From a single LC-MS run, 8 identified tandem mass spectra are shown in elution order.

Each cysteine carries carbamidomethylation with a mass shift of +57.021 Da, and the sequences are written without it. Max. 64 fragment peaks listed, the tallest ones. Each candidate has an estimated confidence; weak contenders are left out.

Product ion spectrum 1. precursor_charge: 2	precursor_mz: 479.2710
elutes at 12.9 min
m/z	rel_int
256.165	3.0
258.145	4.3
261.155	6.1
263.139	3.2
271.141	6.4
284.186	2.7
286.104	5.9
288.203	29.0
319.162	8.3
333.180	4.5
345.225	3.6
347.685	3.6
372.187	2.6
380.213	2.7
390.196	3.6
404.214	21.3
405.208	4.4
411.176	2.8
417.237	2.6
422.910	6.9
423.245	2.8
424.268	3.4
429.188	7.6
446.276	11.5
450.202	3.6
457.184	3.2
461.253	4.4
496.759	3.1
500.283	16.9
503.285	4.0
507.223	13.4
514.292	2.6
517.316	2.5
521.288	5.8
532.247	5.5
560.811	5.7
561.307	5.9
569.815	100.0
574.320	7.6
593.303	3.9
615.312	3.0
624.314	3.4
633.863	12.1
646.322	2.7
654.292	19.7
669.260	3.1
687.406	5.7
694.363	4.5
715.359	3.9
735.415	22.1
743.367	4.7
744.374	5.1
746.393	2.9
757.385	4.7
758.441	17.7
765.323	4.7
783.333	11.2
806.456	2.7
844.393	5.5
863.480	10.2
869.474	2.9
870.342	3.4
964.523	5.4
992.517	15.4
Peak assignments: y2 261.155, y3 390.196, y4 503.285, y5 574.320, y6 687.406, y7 758.441, b3 271.141, y3-H2O 372.187, y8-NH3 869.474
Candidates:
1) AQALALENK, probability 0.90
Probably mixed in: FDGHPDLR, charge 2, m/z 478.73; its peaks: y2 288.203, b4 457.184, y4 500.283, b6 669.260, y6 694.363

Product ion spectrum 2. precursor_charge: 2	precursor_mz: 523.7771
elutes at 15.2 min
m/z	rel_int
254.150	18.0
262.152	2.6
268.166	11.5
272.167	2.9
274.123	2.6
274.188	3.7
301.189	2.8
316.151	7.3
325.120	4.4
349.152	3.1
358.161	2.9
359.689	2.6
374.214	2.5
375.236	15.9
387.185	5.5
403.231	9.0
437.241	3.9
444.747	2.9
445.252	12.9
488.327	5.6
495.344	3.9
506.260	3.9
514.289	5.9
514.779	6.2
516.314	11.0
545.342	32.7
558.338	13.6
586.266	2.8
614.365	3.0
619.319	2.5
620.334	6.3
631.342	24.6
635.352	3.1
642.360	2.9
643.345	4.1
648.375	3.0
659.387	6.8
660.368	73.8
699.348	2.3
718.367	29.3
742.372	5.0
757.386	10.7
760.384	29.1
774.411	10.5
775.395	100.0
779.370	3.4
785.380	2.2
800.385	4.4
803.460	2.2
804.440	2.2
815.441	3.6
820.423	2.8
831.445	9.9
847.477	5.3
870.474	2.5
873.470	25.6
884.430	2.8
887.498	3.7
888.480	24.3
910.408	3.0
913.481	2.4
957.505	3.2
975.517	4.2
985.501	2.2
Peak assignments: y3 374.214, y4 445.252, y5 558.338, y6 718.367, y6++ 359.689, y7 831.445
Candidates:
1) SGALCLAQAR, probability 0.85
Probably mixed in: ATLEDLGQAK, charge 2, m/z 523.28; its peaks: y4 403.231, y5 516.314, y6 631.342, y7 760.384, y8 873.470

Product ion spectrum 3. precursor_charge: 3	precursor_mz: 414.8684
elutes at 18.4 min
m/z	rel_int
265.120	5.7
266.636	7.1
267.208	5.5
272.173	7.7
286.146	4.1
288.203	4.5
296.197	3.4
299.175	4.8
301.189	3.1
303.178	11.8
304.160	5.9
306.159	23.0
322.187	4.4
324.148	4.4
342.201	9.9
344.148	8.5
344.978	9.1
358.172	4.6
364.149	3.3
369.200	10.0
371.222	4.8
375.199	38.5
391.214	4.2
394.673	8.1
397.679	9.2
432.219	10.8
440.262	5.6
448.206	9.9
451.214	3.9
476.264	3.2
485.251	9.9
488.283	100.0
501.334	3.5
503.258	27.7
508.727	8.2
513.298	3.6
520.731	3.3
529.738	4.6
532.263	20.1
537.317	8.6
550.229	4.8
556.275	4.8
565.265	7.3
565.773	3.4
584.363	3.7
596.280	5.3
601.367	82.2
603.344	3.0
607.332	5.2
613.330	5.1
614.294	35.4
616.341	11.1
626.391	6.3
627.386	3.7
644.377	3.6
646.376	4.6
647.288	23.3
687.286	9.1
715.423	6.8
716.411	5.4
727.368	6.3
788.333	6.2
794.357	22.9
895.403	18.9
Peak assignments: y3 369.200, y4 532.263, y4++ 266.636, y5 647.288, y5++ 324.148, y6 794.357, y6++ 397.679, y7 895.403, y7++ 448.206, y8++ 529.738, y8-H2O++ 520.731
Candidates:
1) LAYTFDYHGR, probability 0.99
Probably mixed in: ILDLTHEDMR, charge 3, m/z 414.87; its peaks: y2 306.159, b3 342.201, y4 550.229, y5 687.286, y6 788.333

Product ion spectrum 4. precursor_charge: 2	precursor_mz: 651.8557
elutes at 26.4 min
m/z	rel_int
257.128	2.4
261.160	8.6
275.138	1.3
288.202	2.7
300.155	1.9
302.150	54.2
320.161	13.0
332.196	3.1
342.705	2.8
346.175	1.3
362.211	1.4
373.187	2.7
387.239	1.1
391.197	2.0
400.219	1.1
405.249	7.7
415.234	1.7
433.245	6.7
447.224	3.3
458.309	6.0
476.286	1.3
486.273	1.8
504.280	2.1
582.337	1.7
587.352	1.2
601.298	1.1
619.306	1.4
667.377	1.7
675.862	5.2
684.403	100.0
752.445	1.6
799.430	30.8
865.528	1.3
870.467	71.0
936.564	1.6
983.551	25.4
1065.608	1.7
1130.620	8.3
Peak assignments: y2 288.202, y4 458.309, y5 587.352, y6 684.403, y6++ 342.705, y7 799.430, y7++ 400.219, y8 870.467, y9 983.551, y10 1130.620, b3 320.161, b4 433.245, b5 504.280, b6 619.306, y6-NH3 667.377, b3-H2O 302.150, b4-H2O 415.234, b5-H2O 486.273, b6-H2O 601.298, a4 405.249, a5 476.286, internal FI 261.160, internal IAD 300.155, internal FIA 332.196, internal FIAD 447.224
Candidates:
1) ATFIADPEGIIR, probability 0.99

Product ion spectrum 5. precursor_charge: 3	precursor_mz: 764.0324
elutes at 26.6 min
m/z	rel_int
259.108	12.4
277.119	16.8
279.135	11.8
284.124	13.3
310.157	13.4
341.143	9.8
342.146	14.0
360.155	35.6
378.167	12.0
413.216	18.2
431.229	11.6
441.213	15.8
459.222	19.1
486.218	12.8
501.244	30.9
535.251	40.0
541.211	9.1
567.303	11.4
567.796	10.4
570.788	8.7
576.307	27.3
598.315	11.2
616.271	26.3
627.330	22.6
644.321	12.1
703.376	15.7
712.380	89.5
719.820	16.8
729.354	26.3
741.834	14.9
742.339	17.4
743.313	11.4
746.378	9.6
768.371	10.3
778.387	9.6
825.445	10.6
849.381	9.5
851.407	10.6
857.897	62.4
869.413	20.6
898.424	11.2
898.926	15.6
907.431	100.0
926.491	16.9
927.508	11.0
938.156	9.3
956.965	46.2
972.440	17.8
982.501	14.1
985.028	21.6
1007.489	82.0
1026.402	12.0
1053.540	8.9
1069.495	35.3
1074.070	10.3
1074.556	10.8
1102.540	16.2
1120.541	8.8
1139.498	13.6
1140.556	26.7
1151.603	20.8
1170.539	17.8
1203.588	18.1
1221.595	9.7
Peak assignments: y3 501.244, y4 616.271, y5 729.354, y7 972.440, y8 1069.495, y8++ 535.251, y9 1170.539, y13++ 857.897, y14++ 907.431, y15++ 956.965, y16++ 1007.489, b2 277.119, b3 378.167, b5 576.307, b9 1120.541, b10 1221.595, y13-NH3++ 849.381, y14-H2O++ 898.424, y14-NH3++ 898.926, b2-H2O 259.108, b3-H2O 360.155, b4-H2O 459.222, b9-H2O 1102.540, b10-H2O 1203.588, internal PNE 341.143
Candidates:
1) EFTVVCRIDTPNELDYYR, probability 0.99

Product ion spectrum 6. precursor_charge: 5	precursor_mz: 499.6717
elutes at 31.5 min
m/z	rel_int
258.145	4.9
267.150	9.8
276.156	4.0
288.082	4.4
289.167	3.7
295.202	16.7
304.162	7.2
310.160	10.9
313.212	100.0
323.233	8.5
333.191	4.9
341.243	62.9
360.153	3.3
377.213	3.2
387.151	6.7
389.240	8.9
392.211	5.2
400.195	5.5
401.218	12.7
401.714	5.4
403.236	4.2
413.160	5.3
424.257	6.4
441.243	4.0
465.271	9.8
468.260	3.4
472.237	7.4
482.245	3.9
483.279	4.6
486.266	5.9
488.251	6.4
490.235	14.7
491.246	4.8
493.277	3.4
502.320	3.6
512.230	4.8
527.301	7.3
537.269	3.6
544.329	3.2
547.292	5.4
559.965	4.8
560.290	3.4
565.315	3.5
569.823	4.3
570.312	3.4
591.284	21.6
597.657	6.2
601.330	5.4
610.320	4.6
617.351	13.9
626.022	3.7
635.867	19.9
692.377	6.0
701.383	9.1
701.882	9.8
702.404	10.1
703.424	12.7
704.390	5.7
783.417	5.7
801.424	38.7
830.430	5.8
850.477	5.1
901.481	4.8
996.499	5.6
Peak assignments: y2 304.162, y3 490.235, y4 591.284, y6 801.424, y6++ 401.218, y11++ 701.383, b4 413.160, b5 512.230, b11++ 547.292, b16+++ 565.315, b17+++ 597.657, y3-H2O 472.237, y6-H2O 783.417, y6-H2O++ 392.211, y9-H2O++ 570.312, y11-H2O++ 692.377, b10-NH3++ 482.245, internal PFD 360.153, internal PFDK 488.251, internal PFDKI 601.330, y11++ M+1 701.882
Candidates:
1) SMGHVAATKPLPFDKIPLTWER, probability 0.90

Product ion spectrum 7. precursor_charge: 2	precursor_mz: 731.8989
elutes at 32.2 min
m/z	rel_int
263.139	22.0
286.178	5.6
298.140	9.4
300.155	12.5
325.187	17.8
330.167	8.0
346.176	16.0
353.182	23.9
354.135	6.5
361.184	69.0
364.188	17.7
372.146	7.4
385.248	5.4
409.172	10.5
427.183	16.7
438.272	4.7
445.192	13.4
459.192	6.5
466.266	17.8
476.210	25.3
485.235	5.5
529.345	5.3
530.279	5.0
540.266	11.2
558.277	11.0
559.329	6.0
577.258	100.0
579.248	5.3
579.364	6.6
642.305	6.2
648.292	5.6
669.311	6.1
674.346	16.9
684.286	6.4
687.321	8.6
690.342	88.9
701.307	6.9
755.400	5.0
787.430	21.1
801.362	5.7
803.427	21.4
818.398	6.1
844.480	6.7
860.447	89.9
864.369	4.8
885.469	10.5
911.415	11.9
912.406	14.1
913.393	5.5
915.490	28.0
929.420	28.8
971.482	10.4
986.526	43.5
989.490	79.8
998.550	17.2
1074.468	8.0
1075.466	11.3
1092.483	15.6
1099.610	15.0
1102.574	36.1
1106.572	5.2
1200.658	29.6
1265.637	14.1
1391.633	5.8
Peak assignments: y6 674.346, y7 787.430, y8 915.490, y9 986.526, y10 1099.610, y11 1200.658, b2 263.139, b3 364.188, b3-H2O 346.176
Candidates:
1) YVTLAQLDEALAR, probability 0.99
Probably mixed in: EVSEIENQYLEGLITDGER, charge 3, m/z 732.02; its peaks: y3 361.184, b4 445.192, y4 476.210, b5 558.277, y5 577.258, b6 687.321, y6 690.342, b7 801.362, y7 803.427, y8 860.447, b8 929.420, y9 989.490, b9 1092.483, y10 1102.574, y11 1265.637, b12 1391.633

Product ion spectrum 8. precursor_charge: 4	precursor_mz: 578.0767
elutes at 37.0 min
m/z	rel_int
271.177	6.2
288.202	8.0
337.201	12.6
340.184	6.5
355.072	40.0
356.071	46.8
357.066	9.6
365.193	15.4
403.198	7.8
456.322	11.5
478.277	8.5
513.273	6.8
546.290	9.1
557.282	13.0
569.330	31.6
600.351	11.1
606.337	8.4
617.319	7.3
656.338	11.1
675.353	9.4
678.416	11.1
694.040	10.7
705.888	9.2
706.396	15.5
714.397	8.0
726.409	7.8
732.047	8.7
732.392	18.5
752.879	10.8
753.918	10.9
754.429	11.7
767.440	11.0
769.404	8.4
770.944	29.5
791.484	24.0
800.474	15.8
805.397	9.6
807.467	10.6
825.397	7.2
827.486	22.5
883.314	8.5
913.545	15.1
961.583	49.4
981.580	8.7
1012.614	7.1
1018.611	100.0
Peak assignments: y4 456.322, y7 807.467, y12++ 714.397, y13++ 770.944, y14++ 827.486, b6 656.338, y12-NH3++ 705.888, y12-NH3++ M+1 706.396
Candidates:
1) LSQNNVLLQLEHISTYPLVK, probability 0.90
Probably mixed in: HGGILQYVLR, charge 2, m/z 578.33; its peaks: y2 288.202, b4 365.193, b5 478.277, b6 606.337, b7 769.404, y6 791.484, y8 961.583, y9 1018.611

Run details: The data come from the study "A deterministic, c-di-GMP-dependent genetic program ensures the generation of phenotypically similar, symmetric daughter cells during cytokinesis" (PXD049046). Source organism: Myxococcus xanthus. Digestion protease: trypsin. The peptide ions were fragmented by HCD; the mass spectrometer was Orbitrap Exploris 480.